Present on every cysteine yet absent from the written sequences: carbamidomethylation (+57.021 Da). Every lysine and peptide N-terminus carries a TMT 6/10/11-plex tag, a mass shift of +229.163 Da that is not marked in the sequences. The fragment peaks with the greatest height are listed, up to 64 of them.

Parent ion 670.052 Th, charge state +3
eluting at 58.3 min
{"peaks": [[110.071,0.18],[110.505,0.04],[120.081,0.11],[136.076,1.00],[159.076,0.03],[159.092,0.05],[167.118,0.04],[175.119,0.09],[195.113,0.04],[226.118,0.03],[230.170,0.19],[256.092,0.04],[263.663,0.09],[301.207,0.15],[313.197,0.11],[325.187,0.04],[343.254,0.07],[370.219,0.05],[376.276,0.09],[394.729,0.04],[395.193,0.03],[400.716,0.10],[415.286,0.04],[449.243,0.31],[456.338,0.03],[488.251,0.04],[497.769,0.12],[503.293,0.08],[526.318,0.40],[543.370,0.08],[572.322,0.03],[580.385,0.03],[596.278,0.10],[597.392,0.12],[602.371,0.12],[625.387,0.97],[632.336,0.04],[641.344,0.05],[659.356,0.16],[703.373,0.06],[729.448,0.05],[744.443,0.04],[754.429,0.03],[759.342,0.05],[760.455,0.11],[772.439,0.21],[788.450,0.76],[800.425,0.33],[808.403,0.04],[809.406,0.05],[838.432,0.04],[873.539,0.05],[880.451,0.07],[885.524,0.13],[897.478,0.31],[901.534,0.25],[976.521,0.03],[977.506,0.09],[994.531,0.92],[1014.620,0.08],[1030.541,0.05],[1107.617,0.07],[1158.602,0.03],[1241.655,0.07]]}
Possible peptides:
#1 APQVYILPPPAEQLSR: high, 99%
Elemental formula: C90[13C]4H151N22[15N]O25
Share of listed intensity explained: 75%
Bonds covered: 12 of 15
Measured neutral mass: 2007.134 Da
Stretches of unproven order: P2-Q3, Q13-S15
Peak identities: 136.076 [Y immonium], 167.118 [int(PP-CO)], 175.119 [y1], 195.113 [int(PP)], 226.118 [int(PQ)], 230.170 [tag ion], 301.207 [b1], 325.187 [int(PQV)], 395.193 [int(PPAE)], 400.716 [y7²⁺], 449.243 [y8²⁺], 488.251 [int(PQVY)], 497.769 [y9²⁺], 503.293 [y4], 526.318 [b3], 597.392 [a4], 625.387 [b4], 632.336 [y5], 703.373 [y6], 760.455 [a5], 788.450 [b5], 800.425 [y7], 873.539 [a6], 880.451 [y8-NH3], 897.478 [y8], 901.534 [b6], 976.521 [y9-H2O], 977.506 [y9-NH3], 994.531 [y9], 1014.620 [b7], 1107.617 [y10]

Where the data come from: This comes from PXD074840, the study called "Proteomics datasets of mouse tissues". Species of origin: Mus musculus. The sample: strain: C57BL/6N; sex: male and female mixed in TMT set. Enzyme: trypsin. The mass spectrometer used was Orbitrap Exploris 240, with HCD as the fragmentation method.